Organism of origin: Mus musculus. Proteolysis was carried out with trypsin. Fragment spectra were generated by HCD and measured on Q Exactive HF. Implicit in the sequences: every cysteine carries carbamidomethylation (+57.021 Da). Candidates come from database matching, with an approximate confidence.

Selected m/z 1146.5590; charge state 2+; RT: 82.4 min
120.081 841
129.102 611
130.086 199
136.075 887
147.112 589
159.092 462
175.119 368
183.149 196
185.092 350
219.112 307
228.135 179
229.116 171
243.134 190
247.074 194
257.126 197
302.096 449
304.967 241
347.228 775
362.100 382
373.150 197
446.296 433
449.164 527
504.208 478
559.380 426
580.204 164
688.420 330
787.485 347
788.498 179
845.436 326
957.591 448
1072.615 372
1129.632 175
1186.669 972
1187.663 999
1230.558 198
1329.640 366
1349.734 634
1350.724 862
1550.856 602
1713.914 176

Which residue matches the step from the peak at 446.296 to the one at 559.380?
The interval measures 113.084 and matches leucine or isoleucine (L/I), residue mass 113.084.

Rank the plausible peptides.
FADDMYSLYGGN[Deamidated]AVVELVTVK
Estimated confidence: 98%
Could also be: none in contention

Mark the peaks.
1187.663 → y12+i
1186.669 → y12
136.075 → imm. Y
120.081 → imm. F
347.228 → y3
1349.734 → y13
129.102 → y1-H2O
147.112 → y1
449.164 → b4
302.096 → int. ADD
957.591 → y9
446.296 → y4
559.380 → y5
362.100 → int. DDM
1072.615 → y10
787.485 → y7
688.420 → y6
219.112 → b2
130.086 → y1-NH3
247.074 → int. DM
243.134 → int. EL
1129.632 → y11
229.116 → int. VE
580.204 → b5